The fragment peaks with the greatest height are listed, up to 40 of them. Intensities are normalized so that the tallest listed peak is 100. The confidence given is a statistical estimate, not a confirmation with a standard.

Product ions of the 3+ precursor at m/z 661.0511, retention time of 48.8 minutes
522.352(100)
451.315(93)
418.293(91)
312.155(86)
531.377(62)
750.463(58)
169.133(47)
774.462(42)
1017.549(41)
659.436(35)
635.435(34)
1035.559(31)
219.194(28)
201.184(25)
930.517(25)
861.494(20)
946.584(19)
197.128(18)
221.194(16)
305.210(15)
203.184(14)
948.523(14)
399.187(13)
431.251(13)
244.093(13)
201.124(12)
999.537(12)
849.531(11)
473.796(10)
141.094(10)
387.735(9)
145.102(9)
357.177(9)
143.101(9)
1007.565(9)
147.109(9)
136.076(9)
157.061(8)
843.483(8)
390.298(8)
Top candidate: (itraq8)-LLQDSSSPVDLAK(itraq8)
Confidence: near certain
Competing matches: none close
PTMs: an iTRAQ 8-plex tag on the N-terminus and an iTRAQ 8-plex tag on K13 | Chemical formula: C73[13C]14H149N21[15N]2O28 | Precursor error: -1.9 ppm | Matched intensity: 83% | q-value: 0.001 | Measured neutral mass: 1980.131 Da | Residues the ladder does not order: none
Labelled peaks: 451.315 = y1 | 522.352 = y2 | 635.435 = y3 | 750.463 = y4 | 849.531 = y5 | 946.584 = y6 | 473.796 = y6^2+ | 418.293 = b1 | 531.377 = b2 | 659.436 = b3 | 774.462 = b4 | 861.494 = b5 | 948.523 = b6 | 1035.559 = b7 | 843.483 = b5-18 | 930.517 = b6-18 | 1017.549 = b7-18 | 390.298 = a1 | 1007.565 = a7 | 169.133 = internal-PV-28 | 197.128 = internal-PV | 244.093 = internal-QD | 312.155 = internal-PVD | 357.177 = internal-LQD | 399.187 = internal-SPVD | 305.210 = intact tag

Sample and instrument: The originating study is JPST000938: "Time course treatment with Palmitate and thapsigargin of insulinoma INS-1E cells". The sample comes from Rattus rattus. Sample details: material: INS-1E insulinoma cells; strain: INS-1E. Protein digestion was performed with trypsin. Recorded with HCD fragmentation (instrument: LTQ Orbitrap Velos).